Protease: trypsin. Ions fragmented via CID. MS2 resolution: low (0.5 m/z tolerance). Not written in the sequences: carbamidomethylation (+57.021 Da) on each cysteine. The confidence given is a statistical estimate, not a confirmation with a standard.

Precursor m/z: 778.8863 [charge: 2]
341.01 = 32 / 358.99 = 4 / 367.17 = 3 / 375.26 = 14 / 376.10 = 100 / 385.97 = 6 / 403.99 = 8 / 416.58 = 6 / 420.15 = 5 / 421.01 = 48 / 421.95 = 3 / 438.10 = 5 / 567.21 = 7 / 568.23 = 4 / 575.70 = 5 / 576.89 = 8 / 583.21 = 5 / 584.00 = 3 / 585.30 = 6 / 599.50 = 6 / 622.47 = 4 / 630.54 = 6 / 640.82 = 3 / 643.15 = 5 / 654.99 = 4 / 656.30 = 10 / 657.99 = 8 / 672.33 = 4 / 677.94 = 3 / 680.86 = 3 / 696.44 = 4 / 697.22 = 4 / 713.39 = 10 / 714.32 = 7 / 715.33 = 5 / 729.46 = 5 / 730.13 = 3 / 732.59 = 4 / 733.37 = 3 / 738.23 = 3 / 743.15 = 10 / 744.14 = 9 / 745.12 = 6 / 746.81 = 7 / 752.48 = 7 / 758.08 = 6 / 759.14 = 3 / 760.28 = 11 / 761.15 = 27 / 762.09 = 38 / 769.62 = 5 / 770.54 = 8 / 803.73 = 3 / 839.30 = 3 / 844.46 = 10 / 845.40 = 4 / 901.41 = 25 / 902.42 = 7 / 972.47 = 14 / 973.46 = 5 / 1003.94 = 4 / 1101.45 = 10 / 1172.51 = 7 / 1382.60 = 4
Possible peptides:
1. ELAAAEAGGDQQQLR | very high, 99%
Elemental formula: C63H105N21O25
Matched intensity: 23%
Bonds covered: 9 of 14
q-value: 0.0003
Neutral mass: 1555.758 Da
Peak annotations:
* 367.17 = b4-H2O
* 567.21 = b6-H2O
* 585.30 = b6
* 622.47 = y12++
* 656.30 = b7
* 657.99 = y13++
* 672.33 = y5
* 713.39 = b8
* 752.48 = b9-H2O
* 844.46 = y7
* 845.40 = y7 isotope
* 901.41 = y8
* 902.42 = y8 isotope
* 972.47 = y9
* 973.46 = y9 isotope
* 1101.45 = y10
* 1172.51 = y11
* 1382.60 = b14